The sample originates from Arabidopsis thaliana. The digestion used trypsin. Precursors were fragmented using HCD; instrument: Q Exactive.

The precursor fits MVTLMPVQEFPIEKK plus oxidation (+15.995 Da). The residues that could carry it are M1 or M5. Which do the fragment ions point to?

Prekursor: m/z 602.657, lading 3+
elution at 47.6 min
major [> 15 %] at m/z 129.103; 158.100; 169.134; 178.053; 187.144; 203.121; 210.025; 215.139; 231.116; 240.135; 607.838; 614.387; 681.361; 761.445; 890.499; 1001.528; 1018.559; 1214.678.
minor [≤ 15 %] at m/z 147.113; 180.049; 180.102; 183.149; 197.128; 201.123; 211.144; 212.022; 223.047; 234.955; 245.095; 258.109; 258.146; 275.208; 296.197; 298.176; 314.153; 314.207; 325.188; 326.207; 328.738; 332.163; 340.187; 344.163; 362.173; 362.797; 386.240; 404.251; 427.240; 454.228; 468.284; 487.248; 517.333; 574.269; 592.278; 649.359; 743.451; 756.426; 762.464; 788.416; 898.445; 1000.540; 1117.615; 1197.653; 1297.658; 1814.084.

Modification at M5 explains b2 at 231.116, b3 at 332.163 and y11^2 at 681.361; modification at M1 does not. Site: M5. Peptide: MVTLM[Oxidation]PVQEFPIEKK.

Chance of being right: 99%
Fragment matches: [(147.113, "y1"), (275.208, "y2"), (404.251, "y3"), (517.333, "y4"), (614.387, "y5"), (761.445, "y6"), (890.499, "y7"), (1018.559, "y8"), (1117.615, "y9"), (1214.678, "y10"), (607.838, "y10^2"), (681.361, "y11^2"), (231.116, "b2"), (332.163, "b3"), (592.278, "b5"), (788.416, "b7"), (129.103, "y1-18"), (386.240, "y3-18"), (743.451, "y6-18"), (1000.540, "y8-18"), (1001.528, "y8-17"), (1197.653, "y10-17"), (649.359, "y11-64^2"), (314.153, "b3-18"), (427.240, "b4-18"), (574.269, "b5-18"), (898.445, "b8-18"), (203.121, "a2"), (169.134, "internal-PV-28"), (183.149, "internal-PI-28"), (187.144, "internal-TL-28"), (197.128, "internal-PV"), (201.123, "internal-VT"), (211.144, "internal-PI"), (215.139, "internal-TL"), (240.135, "internal-EK-18"), (245.095, "internal-M[Oxidation]P"), (258.109, "internal-QE"), (258.146, "internal-EK"), (296.197, "internal-VTL-18"), (314.207, "internal-VTL"), (325.188, "internal-PVQ"), (340.187, "internal-PIE"), (344.163, "internal-M[Oxidation]PV"), (362.173, "internal-TLM[Oxidation]"), (454.228, "internal-PVQE"), (468.284, "internal-PIEK")]